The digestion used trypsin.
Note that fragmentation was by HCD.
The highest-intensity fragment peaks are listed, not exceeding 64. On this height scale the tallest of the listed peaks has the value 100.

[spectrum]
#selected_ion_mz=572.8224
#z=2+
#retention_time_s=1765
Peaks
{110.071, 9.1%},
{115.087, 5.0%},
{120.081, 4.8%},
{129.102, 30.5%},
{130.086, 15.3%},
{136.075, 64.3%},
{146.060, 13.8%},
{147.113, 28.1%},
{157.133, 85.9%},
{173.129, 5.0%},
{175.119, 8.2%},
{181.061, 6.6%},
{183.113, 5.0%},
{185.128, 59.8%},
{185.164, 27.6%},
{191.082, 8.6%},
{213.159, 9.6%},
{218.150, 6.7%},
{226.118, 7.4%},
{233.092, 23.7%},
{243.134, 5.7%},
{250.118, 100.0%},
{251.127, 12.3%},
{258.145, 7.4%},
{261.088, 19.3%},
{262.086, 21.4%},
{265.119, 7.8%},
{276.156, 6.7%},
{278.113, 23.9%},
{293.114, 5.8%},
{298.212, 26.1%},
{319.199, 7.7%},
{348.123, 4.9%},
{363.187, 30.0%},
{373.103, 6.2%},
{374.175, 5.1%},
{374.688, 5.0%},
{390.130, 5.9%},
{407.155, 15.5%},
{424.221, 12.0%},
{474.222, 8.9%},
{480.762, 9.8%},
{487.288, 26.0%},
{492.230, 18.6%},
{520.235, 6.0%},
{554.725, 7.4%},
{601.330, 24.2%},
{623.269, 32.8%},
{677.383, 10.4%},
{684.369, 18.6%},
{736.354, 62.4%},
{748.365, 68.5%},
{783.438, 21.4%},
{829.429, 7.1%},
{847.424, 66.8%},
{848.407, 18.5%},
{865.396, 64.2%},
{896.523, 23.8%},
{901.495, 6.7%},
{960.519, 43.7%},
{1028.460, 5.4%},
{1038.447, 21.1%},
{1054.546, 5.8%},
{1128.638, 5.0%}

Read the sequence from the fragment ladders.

The uncharged mass of the precursor at m/z 572.8224 (2+) is 1143.630 Da.

y ladder (C-terminus first), start = water + proton (19.018):
y1 147.113: +128.095 = K
y2 218.150: +71.037 = A
y3 319.199: +101.049 = T
y5 487.288: +168.089 = maybe A + P; order not shown
y6 601.330: +114.042 = N
y7 748.365: +147.035 = M(+15.99)
y9 960.519: +212.154 = maybe L/I + V; order not shown
Going from the last y ion to the whole peptide (MH+): 184.12 = maybe A + L/I; order not shown

b ladder, starting at 1.007 for a proton, read from the N-terminus:
b2 185.128: +184.121 = maybe A + L/I; order not shown
b3 298.212: +113.084 = L/I

b 298.212 plus y 748.365 differs from the neutral mass plus two protons by 99.07 = V

The steps fix [184.121 Da]LVM[Oxidation]N[168.089 Da]TAK, where a mass stands for residues that they leave open. L stands for leucine or isoleucine, which have the same mass.

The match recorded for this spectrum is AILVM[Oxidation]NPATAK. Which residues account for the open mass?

AI accounts for the 184.121 gap (calc. 184.121).
PA accounts for the 168.089 gap (calc. 168.090).
Whole peptide: calculated 1143.632 Da, measured 1143.630.

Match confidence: 99%
Peak labels: 129.102 = y1-H2O, 130.086 = y1-NH3, 147.113 = y1, 157.133 = a2, 185.128 = b2, 218.150 = y2, 298.212 = b3, 319.199 = y3, 374.688 = y7++, 424.221 = y8++, 480.762 = y9++, 487.288 = y5, 601.330 = y6, 684.369 = y7-CH4SO, 748.365 = y7, 783.438 = y8-CH4SO, 829.429 = y8-H2O, 896.523 = y9-CH4SO, 960.519 = y9
Looks chimeric with: NYELMESEK/2 at m/z 571.75, with 276.156 = y2, 278.113 = b2, 363.187 = y3, 407.155 = b3, 492.230 = y4, 623.269 = y5, 736.354 = y6, 865.396 = y7, 1028.460 = y8